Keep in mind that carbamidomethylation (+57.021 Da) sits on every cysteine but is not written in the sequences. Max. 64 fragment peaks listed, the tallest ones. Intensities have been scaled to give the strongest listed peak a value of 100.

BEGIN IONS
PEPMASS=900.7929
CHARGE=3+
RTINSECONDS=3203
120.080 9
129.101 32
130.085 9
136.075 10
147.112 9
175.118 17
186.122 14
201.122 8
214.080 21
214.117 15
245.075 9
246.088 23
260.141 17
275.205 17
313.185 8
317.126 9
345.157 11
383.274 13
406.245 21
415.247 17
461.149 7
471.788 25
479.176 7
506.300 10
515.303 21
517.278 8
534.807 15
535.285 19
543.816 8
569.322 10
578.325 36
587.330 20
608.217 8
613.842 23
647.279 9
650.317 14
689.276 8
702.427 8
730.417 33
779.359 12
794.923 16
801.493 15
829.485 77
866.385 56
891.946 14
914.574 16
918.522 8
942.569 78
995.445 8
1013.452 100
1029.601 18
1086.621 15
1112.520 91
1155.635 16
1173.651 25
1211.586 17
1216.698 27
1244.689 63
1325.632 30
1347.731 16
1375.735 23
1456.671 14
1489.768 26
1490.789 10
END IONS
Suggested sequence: LLRPSYVLSGSAMNVVFSEDEMKK [99%]
Mods: none
Intensity explained: 92%
Protein's organism: Homo sapiens
Measured neutral mass: 2699.357 Da
Residues whose order the peaks leave open: L1-R3, P4-Y6
Fragment annotation:
- y1, 147.112
- y2, 275.205
- y3, 406.245
- y4, 535.285
- y5, 650.317
- y6, 779.359
- y7, 866.385
- y8, 1013.452
- y9, 1112.520
- y10, 1211.586
- y11, 1325.632
- y12, 1456.671
- b3, 383.274
- b6, 730.417
- b7, 829.485
- b7^2, 415.247
- b8, 942.569
- b8^2, 471.788
- b9, 1029.601
- b9^2, 515.303
- b10, 1086.621
- b10^2, 543.816
- b11, 1173.651
- b11^2, 587.330
- b12, 1244.689
- b13, 1375.735
- b14, 1489.768
- b15^2, 794.923
- y1-H2O, 129.101
- y1-NH3, 130.085
- y4-H2O, 517.278
- y8-H2O, 995.445
- b9-H2O^2, 506.300
- b10-H2O^2, 534.807
- b11-H2O, 1155.635
- b11-H2O^2, 578.325
- b12-H2O^2, 613.842
- a6, 702.427
- a7, 801.493
- a8, 914.574
- a12, 1216.698
- a13, 1347.731
- internal-NV-CO, 186.122
- internal-LS, 201.122
- internal-NV, 214.117
- internal-ED, 245.075
- internal-MN, 246.088
- internal-MK, 260.141
- internal-NVV, 313.185
- internal-AMN, 317.126
- internal-MNV, 345.157
- internal-SEDE, 461.149
- internal-FSED, 479.176
- F immonium, 120.080
- Y immonium, 136.075

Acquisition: Organism(s): Homo sapiens. Conditions of this sample: clinical group: histologically normal; time: fetal; material: liver; extract: basic reversed-phase peptide fractionation; method: basic reversed-phase fractionation, LTQ Orbitrap Elite; fraction: 03. Acquired with HCD fragmentation.